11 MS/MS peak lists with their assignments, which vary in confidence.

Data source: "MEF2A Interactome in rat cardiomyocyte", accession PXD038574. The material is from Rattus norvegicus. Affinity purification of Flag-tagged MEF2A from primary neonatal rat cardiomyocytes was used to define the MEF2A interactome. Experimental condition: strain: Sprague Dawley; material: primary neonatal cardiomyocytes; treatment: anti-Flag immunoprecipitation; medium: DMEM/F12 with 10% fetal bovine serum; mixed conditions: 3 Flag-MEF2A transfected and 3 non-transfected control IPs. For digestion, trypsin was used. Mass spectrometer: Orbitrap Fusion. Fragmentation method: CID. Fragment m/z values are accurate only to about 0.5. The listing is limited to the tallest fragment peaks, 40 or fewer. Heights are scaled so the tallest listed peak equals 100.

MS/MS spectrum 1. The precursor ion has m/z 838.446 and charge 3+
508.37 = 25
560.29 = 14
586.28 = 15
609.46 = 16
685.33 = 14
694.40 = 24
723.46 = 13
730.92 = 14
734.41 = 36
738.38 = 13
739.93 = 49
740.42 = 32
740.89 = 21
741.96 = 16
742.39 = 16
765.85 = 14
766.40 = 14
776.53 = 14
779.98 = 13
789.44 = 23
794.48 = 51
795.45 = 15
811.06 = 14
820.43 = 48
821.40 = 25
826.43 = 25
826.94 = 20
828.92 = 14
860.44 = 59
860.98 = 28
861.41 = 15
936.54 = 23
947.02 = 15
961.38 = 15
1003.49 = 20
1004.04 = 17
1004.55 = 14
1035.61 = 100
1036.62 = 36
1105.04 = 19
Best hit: [+304.2054]-AAVDAGFVPNDMQVGQTGK[+304.2054]
Chance of being right: 0.90
Alternatives: none in contention
Explained intensity: 46% | Measured neutral mass: 2512.316 Da
Peak assignments: 508.37 y2; 609.46 y3; 739.93 y11^2; 776.53 y5-18; 789.44 b6 or y12^2; 794.48 y5; 795.45 y5+i; 811.06 b13^2; 860.44 b14^2; 936.54 b7; 1003.49 b17^2; 1035.61 b8; 1036.62 b8+i

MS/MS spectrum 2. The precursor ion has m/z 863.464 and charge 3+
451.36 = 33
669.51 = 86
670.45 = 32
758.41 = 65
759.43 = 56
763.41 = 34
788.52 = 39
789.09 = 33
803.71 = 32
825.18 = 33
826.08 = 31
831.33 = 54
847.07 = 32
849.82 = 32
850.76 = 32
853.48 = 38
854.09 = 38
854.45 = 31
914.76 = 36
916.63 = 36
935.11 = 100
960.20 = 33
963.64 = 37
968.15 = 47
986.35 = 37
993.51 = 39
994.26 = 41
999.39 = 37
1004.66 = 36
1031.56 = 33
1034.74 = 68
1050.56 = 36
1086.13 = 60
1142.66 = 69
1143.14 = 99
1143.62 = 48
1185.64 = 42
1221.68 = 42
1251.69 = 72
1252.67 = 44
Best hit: unknown
Measured neutral mass: 2587.370 Da

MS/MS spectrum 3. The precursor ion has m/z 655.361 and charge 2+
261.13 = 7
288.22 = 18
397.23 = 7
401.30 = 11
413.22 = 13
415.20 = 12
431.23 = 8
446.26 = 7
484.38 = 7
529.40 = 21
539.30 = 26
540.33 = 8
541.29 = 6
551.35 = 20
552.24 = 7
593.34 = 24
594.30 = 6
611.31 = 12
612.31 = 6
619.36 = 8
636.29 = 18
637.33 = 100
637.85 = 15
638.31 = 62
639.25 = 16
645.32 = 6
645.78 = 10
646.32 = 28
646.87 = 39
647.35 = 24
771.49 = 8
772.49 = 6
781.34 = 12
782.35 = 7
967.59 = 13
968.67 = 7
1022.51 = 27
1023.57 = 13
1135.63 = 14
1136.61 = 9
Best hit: [+42.0106]-ADNPVLEQLLR
Chance of being right: 0.90
Alternatives: none in contention
Explained intensity: 34% | Measured neutral mass: 1308.707 Da
Peak assignments: 288.22 y2; 401.30 y3; 484.38 y8^2; 529.40 y4; 539.30 b5; 540.33 b5+i; 646.32 parent-18^2; 771.49 y6; 781.34 b7; 782.35 b7+i; 967.59 y8; 968.67 y8+i; 1022.51 b9; 1023.57 b9+i; 1135.63 b10; 1136.61 b10+i

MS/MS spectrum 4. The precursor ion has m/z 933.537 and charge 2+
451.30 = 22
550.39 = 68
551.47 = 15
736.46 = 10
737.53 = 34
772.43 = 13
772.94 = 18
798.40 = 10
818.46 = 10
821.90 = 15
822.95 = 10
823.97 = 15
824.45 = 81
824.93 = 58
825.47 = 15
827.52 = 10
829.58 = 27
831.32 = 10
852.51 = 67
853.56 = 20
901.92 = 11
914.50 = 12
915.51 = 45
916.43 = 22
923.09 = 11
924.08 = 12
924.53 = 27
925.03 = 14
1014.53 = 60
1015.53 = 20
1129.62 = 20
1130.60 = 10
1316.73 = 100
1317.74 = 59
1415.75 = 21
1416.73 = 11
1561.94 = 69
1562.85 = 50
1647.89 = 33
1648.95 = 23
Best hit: [+304.2054]-K[+304.2054]DWYDVK[+304.2054]
Chance of being right: 0.50
Alternatives: none in contention
Measured neutral mass: 1865.059 Da
Peak assignments: 451.30 y1; 550.39 y2; 551.47 y2+i; 737.53 b1; 824.45 a2; 852.51 b2; 853.56 b2+i; 924.53 parent-18^2; 1014.53 y5; 1015.53 y5+i; 1129.62 y6; 1130.60 y6+i; 1316.73 b5; 1317.74 b5+i; 1415.75 b6; 1416.73 b6+i

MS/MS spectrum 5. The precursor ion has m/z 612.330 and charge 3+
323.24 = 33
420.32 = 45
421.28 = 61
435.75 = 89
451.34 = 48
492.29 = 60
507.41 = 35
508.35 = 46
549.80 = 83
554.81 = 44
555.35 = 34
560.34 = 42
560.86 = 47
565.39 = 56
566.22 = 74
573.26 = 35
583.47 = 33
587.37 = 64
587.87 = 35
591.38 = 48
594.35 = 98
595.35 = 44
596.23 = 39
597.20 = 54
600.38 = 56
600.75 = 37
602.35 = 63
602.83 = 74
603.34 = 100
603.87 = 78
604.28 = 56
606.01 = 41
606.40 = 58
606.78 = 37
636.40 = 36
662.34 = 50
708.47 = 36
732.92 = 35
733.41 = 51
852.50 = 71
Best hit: [+304.2054]-DLEAHIDTANK[+304.2054]
Chance of being right: 0.95
Alternatives: none in contention
Explained intensity: 38% | Measured neutral mass: 1833.968 Da
Peak assignments: 420.32 b1; 435.75 b5^2; 451.34 y1; 492.29 b6^2; 549.80 b7^2; 565.39 y2; 587.37 y8^2; 600.38 b8^2; 606.40 parent-18^3; 636.40 y3; 662.34 b3; 708.47 y10^2; 733.41 b4; 852.50 y5

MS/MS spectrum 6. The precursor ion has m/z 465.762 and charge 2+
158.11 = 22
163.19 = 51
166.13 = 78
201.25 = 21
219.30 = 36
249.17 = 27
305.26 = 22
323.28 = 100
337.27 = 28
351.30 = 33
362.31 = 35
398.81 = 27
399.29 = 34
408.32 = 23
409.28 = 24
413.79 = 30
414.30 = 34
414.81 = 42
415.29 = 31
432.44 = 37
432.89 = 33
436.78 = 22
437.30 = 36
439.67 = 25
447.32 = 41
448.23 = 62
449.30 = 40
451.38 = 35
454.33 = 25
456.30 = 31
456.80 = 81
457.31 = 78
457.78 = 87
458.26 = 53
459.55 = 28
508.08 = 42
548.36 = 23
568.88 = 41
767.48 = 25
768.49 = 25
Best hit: not identified
Measured neutral mass: 929.509 Da

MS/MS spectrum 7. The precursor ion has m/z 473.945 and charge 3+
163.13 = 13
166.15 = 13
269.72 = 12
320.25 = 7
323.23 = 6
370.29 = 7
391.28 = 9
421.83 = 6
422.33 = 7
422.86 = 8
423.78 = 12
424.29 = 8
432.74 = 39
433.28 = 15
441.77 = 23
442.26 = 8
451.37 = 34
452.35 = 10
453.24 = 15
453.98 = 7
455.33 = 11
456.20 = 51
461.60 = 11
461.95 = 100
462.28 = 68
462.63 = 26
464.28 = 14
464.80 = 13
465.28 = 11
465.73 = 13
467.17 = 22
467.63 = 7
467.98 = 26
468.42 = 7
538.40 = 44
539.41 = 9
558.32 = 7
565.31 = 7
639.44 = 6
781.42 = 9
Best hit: [+304.2054]-FIDTTSK[+304.2054]
Chance of being right: 0.95
Alternatives: none in contention
Explained intensity: 32% | Measured neutral mass: 1418.813 Da
Peak assignments: 269.72 y2^2; 320.25 y3^2; 391.28 b4^2; 424.29 a1; 432.74 b5-18^2; 441.77 b5^2; 451.37 y1; 467.98 parent-18^3; 538.40 y2; 539.41 y2+i; 565.31 b2; 639.44 y3; 781.42 b4

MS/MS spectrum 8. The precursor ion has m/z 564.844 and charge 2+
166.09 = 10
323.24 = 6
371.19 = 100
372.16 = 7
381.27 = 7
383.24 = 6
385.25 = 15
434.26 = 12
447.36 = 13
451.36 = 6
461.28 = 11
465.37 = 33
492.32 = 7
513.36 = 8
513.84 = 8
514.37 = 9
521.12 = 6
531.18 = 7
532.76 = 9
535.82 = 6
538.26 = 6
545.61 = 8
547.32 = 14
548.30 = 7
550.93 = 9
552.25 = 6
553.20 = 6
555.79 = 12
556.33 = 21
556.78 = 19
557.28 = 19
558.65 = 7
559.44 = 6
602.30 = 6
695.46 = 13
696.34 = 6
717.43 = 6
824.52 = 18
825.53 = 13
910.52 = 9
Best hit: not identified
Measured neutral mass: 1127.673 Da

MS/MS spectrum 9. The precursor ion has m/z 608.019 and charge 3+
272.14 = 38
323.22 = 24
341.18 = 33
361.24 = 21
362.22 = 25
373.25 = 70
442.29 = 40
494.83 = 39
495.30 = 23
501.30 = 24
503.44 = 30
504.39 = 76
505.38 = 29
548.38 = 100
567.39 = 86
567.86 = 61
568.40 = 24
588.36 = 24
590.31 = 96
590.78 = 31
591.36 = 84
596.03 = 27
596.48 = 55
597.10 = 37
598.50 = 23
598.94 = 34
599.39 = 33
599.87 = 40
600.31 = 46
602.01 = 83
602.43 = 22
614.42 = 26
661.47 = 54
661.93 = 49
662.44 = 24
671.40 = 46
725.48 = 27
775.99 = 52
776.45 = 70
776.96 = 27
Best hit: [+304.2054]-AIVVTLSYGLQTPR
Chance of being right: 0.95
Alternatives: none in contention
Explained intensity: 30% | Measured neutral mass: 1821.035 Da
Peak assignments: 272.14 y2; 373.25 y3; 494.83 b7^2; 501.30 y4; 588.36 b3; 596.03 b9-18^2; 602.01 parent-18^3; 614.42 y5; 661.47 b10^2; 671.40 y6; 725.48 b11^2; 776.45 b12^2

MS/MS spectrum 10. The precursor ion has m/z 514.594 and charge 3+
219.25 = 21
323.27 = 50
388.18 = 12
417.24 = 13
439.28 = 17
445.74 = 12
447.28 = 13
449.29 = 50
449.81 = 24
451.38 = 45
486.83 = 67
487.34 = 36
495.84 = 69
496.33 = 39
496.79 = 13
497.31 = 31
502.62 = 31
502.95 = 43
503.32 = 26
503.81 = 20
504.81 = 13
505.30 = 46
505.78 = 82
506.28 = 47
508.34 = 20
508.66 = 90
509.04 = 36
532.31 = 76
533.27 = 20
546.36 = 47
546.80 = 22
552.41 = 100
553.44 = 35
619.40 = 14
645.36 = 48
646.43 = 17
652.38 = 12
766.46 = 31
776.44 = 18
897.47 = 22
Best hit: [+304.2054]-EAFNMIDQNR
Chance of being right: 0.90
Alternatives: none in contention
Explained intensity: 44% | Measured neutral mass: 1540.760 Da
Peak assignments: 323.27 y5^2; 417.24 y3; 445.74 y7^2; 449.29 b5^2; 487.34 b2-18; 505.30 b2; 505.78 b6^2; 508.66 parent-18^3; 532.31 y4; 533.27 y4+i; 645.36 y5; 646.43 y5+i; 652.38 b3; 766.46 b4; 776.44 y6; 897.47 b5

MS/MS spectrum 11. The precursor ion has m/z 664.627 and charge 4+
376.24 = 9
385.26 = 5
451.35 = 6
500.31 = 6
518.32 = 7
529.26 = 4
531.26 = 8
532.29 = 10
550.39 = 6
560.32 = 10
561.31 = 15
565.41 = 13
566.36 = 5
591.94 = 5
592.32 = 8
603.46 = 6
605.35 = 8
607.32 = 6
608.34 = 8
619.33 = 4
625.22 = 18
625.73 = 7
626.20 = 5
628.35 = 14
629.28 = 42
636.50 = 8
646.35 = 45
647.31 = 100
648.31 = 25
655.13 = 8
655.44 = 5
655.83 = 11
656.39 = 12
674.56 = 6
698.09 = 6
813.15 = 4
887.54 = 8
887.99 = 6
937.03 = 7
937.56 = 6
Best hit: unknown
Measured neutral mass: 2654.479 Da